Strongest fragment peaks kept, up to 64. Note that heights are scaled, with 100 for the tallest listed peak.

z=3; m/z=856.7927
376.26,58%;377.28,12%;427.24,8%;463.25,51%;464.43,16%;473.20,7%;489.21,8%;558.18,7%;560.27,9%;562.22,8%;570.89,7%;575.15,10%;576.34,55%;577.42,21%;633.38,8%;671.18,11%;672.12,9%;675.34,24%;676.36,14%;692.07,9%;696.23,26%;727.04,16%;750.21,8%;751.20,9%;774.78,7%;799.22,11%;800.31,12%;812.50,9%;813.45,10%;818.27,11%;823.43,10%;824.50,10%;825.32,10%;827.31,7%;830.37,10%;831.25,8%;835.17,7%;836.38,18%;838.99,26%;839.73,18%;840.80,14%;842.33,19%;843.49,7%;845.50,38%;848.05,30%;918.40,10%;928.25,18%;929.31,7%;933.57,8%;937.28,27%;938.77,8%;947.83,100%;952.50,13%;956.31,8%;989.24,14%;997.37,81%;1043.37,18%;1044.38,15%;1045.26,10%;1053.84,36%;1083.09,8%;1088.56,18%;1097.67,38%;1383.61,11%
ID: [TMT6plex]-QEALQEDPLESFNYVLSK[TMT6plex]
ID confidence: 0.99
Alternative assignments: none
Modifications: a TMT 6/10/11-plex tag on the N-terminus and a TMT 6/10/11-plex tag on K18 | Elemental formula: C110[13C]8H184N24[15N]2O37 | Matched intensity: 49% | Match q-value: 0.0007 | Organism: Homo sapiens
Identified fragments:
ion	m/z
y1	376.26
y2	463.25
y3	576.34
y4	675.34
y6	952.50
b3	558.18
b4	671.18
b5	799.22
b6	928.25
b7	1043.37
b8 2+	570.89
b10 2+	692.07
b14 2+	947.83
b15 2+	997.37
b16 2+	1053.84
y1 13C	377.28
y2 13C	464.43
y3 13C	577.42
b6 13C	929.31
b7 13C	1044.38

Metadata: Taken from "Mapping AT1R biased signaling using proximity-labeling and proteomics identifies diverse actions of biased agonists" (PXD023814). The sample was obtained from Homo sapiens. Recorded for this sample: material: cells (streptavidin-enriched proximity-labeled proteins); genotype: doxycycline-inducible AT1R-APEX overexpression; extract: biotin-streptavidin enrichment; method: TMT multiplexed labeling, Orbitrap. Digestion was done with trypsin. The method of fragmentation was CID. MS2 resolution: low (0.5 m/z tolerance).